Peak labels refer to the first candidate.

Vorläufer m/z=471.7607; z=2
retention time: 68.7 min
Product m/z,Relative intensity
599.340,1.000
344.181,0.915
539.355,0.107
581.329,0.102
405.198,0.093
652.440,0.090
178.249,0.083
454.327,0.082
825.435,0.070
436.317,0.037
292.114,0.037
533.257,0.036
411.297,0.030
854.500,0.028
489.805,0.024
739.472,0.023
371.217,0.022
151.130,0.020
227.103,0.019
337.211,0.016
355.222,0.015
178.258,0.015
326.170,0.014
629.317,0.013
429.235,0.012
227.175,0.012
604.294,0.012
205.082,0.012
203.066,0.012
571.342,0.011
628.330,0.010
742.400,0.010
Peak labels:
y3	344.181
y6	629.317
y7	742.400
b4	429.235
b6	599.340
b8	825.435
y3-H2O	326.170
b6-H2O	581.329
a6	571.342
internal-PE	227.103
Suggested sequence: VTLDGIPEV, 99%
Modified residues: none | Monoisotopic mass: 941.5070 Da | Intensity explained: 73% | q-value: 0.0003 | From protein: ETS-related transcription factor Elf-1 (ELF1, P32519) | Neutral mass: 941.507 Da

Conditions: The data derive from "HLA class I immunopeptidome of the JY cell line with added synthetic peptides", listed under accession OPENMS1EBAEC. Source species: Homo sapiens. The sample: strain: JY cell line. Note that the peptides were measured with no protease digestion. Tandem mass spectra were obtained by CID.